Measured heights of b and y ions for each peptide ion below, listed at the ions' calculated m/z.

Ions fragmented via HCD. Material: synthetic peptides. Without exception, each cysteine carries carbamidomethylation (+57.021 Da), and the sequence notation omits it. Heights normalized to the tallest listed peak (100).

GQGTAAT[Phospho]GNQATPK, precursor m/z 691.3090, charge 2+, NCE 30
[
147.113 <13.0> "y1"
186.087 <62.0> "b2"
243.109 <20.0> "b3"
244.166 <100.0> "y2"
344.156 <12.0> "b4"
345.213 <32.0> "y3"
415.194 <6.0> "b5"
416.250 <8.0> "y4"
486.231 <5.0> "b6"
544.309 <10.0> "y5"
598.769 <6.0> "y12++"
658.352 <9.0> "y6"
715.373 <44.0> "y7"
896.387 <21.0> "y8"
967.424 <24.0> "y9"
1037.405 <9.0> "b11"
1038.462 <34.0> "y10"
1139.509 <6.0> "y11"
1196.531 <25.0> "y12"
]

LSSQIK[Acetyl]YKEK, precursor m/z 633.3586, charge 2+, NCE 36
[
147.113 <56.0> "y1"
201.123 <93.0> "b2"
276.155 <24.0> "y2"
404.250 <48.0> "y3"
416.214 <18.0> "b4"
425.755 <6.0> "y6++"
533.301 <25.0> "y8++"
567.314 <62.0> "y4"
576.817 <27.0> "y9++"
737.419 <100.0> "y5"
850.503 <75.0> "y6"
978.562 <19.0> "y7"
1065.594 <37.0> "y8"
1152.626 <38.0> "y9"
]

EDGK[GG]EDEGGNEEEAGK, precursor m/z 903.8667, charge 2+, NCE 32
[
147.113 <20.0> "y1"
204.134 <62.0> "y2"
275.171 <58.0> "y3"
404.214 <31.0> "y4"
533.257 <36.0> "y5"
544.236 <19.0> "b4"
662.299 <25.0> "y6"
673.279 <14.0> "b5"
753.321 <18.0> "y13++"
776.342 <18.0> "y7"
781.832 <26.0> "y14++"
833.364 <30.0> "y8"
890.385 <96.0> "y9"
1019.428 <36.0> "y10"
1134.455 <93.0> "y11"
1263.497 <100.0> "y12"
]

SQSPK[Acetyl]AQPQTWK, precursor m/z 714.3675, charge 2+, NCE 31
[
147.113 <6.0> "y1"
216.098 <42.0> "b2"
303.130 <18.0> "b3"
333.192 <11.0> "y2"
434.240 <11.0> "y3"
514.780 <4.0> "y8++"
562.298 <2.0> "y4"
563.306 <100.0> "y9++"
570.288 <2.0> "b5"
606.822 <21.0> "y10++"
641.325 <6.0> "b6"
659.351 <65.0> "y5"
769.384 <8.0> "b7"
787.410 <9.0> "y6"
858.447 <36.0> "y7"
1028.552 <13.0> "y8"
1125.605 <50.0> "y9"
1212.637 <28.0> "y10"
]

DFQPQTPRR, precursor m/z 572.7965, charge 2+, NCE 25
[
175.119 <5.0> "y1"
263.103 <3.0> "b2"
377.720 <14.0> "y6++"
391.161 <3.0> "b3"
428.273 <2.0> "y3"
441.749 <5.0> "y7++"
515.283 <100.0> "y8++"
529.320 <1.0> "y4"
754.432 <10.0> "y6"
970.474 <3.0> "b8"
]

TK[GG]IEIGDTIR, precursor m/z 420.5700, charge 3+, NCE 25
[
175.119 <6.0> "y1"
195.129 <2.0> "y3++"
252.642 <2.0> "y4++"
281.153 <2.0> "y5++"
288.203 <10.0> "y2"
293.663 <3.0> "b4++"
337.695 <3.0> "y6++"
344.193 <10.0> "b2"
350.205 <1.0> "b5++"
389.251 <34.0> "y3"
457.277 <10.0> "b3"
458.759 <1.0> "y8++"
504.278 <29.0> "y4"
543.295 <9.0> "b9++"
561.299 <100.0> "y5"
586.320 <55.0> "b4"
674.383 <18.0> "y6"
699.404 <6.0> "b5"
756.425 <2.0> "b6"
803.426 <5.0> "y7"
871.452 <2.0> "b7"
]

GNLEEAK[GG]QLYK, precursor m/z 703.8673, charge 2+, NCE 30
[
147.113 <33.0> "y1"
172.072 <88.0> "b2"
285.156 <41.0> "b3"
310.176 <44.0> "y2"
414.198 <13.0> "b4"
423.260 <20.0> "y3"
497.272 <2.0> "y7++"
543.241 <6.0> "b5"
551.319 <27.0> "y4"
561.793 <3.0> "y8++"
614.278 <5.0> "b6"
618.335 <19.0> "y9++"
675.357 <8.0> "y10++"
793.457 <40.0> "y5"
856.416 <4.0> "b7"
864.494 <69.0> "y6"
984.474 <5.0> "b8"
993.536 <100.0> "y7"
1097.559 <5.0> "b9"
1122.579 <78.0> "y8"
1235.663 <12.0> "y9"
1260.622 <3.0> "b10"
]

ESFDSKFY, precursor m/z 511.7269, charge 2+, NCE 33
[
182.081 <100.0> "y1"
217.082 <21.0> "b2"
329.150 <48.0> "y2"
330.155 <9.0> "y5++"
403.690 <13.0> "y6++"
457.245 <42.0> "y3"
544.277 <73.0> "y4"
566.209 <2.0> "b5"
659.304 <90.0> "y5"
694.304 <5.0> "b6"
806.372 <26.0> "y6"
841.373 <5.0> "b7"
893.404 <7.0> "y7"
]

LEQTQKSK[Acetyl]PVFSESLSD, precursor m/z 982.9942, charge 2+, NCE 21
[
221.077 <4.0> "y2"
334.161 <3.0> "y3"
371.193 <3.0> "b3"
421.193 <8.0> "y4"
472.240 <3.0> "b4"
550.235 <3.0> "y5"
600.299 <8.0> "b5"
637.268 <23.0> "y6"
664.864 <3.0> "b11++"
728.394 <6.0> "b6"
772.901 <11.0> "b13++"
784.336 <23.0> "y7"
797.902 <3.0> "y14++"
815.426 <4.0> "b7"
816.417 <30.0> "b14++"
861.931 <11.0> "y15++"
872.959 <29.0> "b15++"
916.475 <35.0> "b16++"
980.457 <79.0> "y9"
985.531 <100.0> "b8"
1150.563 <3.0> "y10"
1181.652 <34.0> "b10"
1237.595 <4.0> "y11"
1328.721 <33.0> "b11"
1415.753 <3.0> "b12"
1544.796 <12.0> "b13"
]

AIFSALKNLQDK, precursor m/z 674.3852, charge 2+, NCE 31
[
147.113 <25.0> "y1"
185.128 <61.0> "b2"
262.140 <20.0> "y2"
332.197 <14.0> "b3"
390.198 <21.0> "y3"
419.229 <11.0> "b4"
465.274 <15.0> "y8++"
490.266 <11.0> "b5"
503.282 <39.0> "y4"
508.790 <9.0> "y9++"
582.325 <64.0> "y10++"
603.350 <7.0> "b6"
745.420 <63.0> "y6"
845.488 <11.0> "b8"
858.504 <62.0> "y7"
929.541 <49.0> "y8"
1016.573 <100.0> "y9"
1163.642 <79.0> "y10"
]

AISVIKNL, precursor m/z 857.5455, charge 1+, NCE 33
[
185.128 <30.0> "b2"
246.145 <16.7> "y2"
272.160 <60.0> "b3"
371.229 <100.0> "b4"
374.240 <86.7> "y3"
484.313 <23.3> "b5"
487.324 <30.0> "y4"
586.392 <5.0> "y5"
612.408 <5.0> "b6"
673.424 <11.7> "y6"
726.451 <28.3> "b7"
]

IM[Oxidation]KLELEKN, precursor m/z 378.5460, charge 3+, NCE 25
[
133.061 <14.0> "y1"
252.145 <2.0> "y4++"
261.127 <3.0> "b2"
261.156 <10.0> "y2"
316.178 <3.0> "b5++"
372.720 <2.0> "b6++"
373.208 <17.0> "y6++"
389.222 <6.0> "b3"
390.198 <11.0> "y3"
437.256 <17.0> "y7++"
501.289 <2.0> "b8++"
503.282 <16.0> "y4"
510.773 <100.0> "y8++"
631.348 <9.0> "b5"
632.325 <8.0> "y5"
745.409 <10.0> "y6"
873.475 <3.0> "b7"
]

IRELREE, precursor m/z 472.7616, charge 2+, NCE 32
[
148.060 <23.0> "y1"
270.192 <21.0> "b2"
334.714 <55.0> "b5++"
399.235 <59.0> "b3"
416.220 <25.0> "y6++"
433.204 <13.0> "y3"
512.319 <26.0> "b4"
546.288 <58.0> "y4"
675.331 <100.0> "y5"
]

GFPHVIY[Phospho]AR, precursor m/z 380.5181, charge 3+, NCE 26
[
175.119 <4.0> "y1"
205.097 <12.0> "b2"
246.156 <3.0> "y2"
419.702 <88.0> "y6++"
468.229 <100.0> "y7++"
489.186 <16.0> "y3"
602.270 <56.0> "y4"
701.338 <99.0> "y5"
838.397 <10.0> "y6"
]